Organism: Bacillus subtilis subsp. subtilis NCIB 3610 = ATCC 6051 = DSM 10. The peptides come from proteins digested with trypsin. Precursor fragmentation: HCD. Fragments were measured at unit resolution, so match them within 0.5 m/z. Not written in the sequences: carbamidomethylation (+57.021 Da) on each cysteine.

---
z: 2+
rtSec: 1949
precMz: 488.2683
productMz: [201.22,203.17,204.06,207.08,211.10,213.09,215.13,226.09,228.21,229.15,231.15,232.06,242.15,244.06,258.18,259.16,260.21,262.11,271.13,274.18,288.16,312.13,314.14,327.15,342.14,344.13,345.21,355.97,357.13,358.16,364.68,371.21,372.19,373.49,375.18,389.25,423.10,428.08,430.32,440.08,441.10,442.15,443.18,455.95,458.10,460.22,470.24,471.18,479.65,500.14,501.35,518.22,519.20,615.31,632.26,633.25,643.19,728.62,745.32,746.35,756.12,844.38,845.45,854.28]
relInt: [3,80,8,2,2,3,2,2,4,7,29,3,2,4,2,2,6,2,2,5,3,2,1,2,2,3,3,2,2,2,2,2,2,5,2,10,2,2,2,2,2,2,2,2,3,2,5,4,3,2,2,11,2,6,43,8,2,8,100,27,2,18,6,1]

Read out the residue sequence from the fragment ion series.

Precursor: m/z 488.2683; charge: 2+; neutral mass: 974.522 Da.

Series: y; read from: C-terminus; start: water plus a proton (19.018):
y2 288.16: +269.14 = a gap that fits L/I + R (order open)
y3 389.25: +101.09 = T
y4 518.22: +128.97 = E
y5 632.26: +114.04 = N
y6 745.32: +113.06 = L/I
y7 844.38: +99.06 = V
The gap from the last y ion to the whole peptide (MH+) is 131.15, which corresponds to M

Starting from a proton (1.007), the b series reads from the N-terminus:
b2 231.15: +230.14 = a gap that fits D + D, or E + T, or M + V (order open)
b3 344.13: +112.98 = L/I
b4 458.10: +113.97 = N

These singly charged ions give only part of the sequence: MVLNET[269.14]. Read L as L or I.

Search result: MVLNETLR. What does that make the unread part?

Gap 269.14 -> LR (269.185)
Whole peptide: calculated 974.522 Da, measured 974.522.

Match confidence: 99%
Fragment ions: 745.32 [y6] | 203.17 [a2] | 632.26 [y5] | 231.15 [b2] | 746.35 [y6 M+1] | 844.38 [y7] | 518.22 [y4] | 389.25 [y3] | 633.25 [y5 M+1] | 845.45 [y7 M+1] | 615.31 [y5-NH3] | 288.16 [y2] | 344.13 [b3] | 458.10 [b4] | 213.09 [b2-H2O] | 271.13 [y2-NH3] | 372.19 [y3-NH3] | 441.10 [b4-NH3] | 519.20 [y4 M+1]